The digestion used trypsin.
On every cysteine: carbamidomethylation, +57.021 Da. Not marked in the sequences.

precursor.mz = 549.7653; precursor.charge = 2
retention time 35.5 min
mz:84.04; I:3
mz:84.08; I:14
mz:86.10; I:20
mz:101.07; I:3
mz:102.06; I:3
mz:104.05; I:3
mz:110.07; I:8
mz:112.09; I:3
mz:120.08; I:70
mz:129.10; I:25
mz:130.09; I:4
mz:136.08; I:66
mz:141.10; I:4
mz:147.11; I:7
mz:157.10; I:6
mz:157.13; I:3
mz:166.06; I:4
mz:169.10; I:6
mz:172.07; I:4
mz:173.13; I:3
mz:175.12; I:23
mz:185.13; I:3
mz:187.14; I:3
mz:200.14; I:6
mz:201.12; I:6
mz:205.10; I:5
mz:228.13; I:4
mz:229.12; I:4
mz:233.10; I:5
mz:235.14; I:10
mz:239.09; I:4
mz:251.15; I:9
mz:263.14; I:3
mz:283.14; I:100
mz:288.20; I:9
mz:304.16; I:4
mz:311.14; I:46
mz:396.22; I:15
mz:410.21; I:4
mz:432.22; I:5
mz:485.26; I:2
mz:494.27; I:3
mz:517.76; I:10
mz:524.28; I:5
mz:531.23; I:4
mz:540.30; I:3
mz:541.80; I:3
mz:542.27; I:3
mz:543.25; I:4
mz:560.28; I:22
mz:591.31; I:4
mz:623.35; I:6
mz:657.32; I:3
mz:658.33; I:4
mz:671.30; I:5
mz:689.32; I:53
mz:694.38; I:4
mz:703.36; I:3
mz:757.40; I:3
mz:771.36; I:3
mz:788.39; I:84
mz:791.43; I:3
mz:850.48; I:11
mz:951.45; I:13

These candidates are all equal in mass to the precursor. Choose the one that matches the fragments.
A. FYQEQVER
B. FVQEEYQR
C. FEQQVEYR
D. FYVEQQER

D, FYVEQQER. Ion matches (b and y): 5 for A, 2 for B, 2 for C and 9 for D.

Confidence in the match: 0.99
Peak labels:
imm(E-18): 84.04
imm(Q): 101.07
imm(E): 102.06
imm(R-17): 112.09
imm(F): 120.08
imm(Y): 136.08
y1: 175.12
int. VE-28: 201.12
int. VE: 229.12
int. YV-28: 235.14
int. YV: 263.14
a2: 283.14
y2: 304.16
b2: 311.14
b3: 410.21
y3: 432.22
y4-18: 542.27
y4-17: 543.25
y4: 560.28
y5-18: 671.30
y5: 689.32
y6-17: 771.36
y6: 788.39
y7: 951.45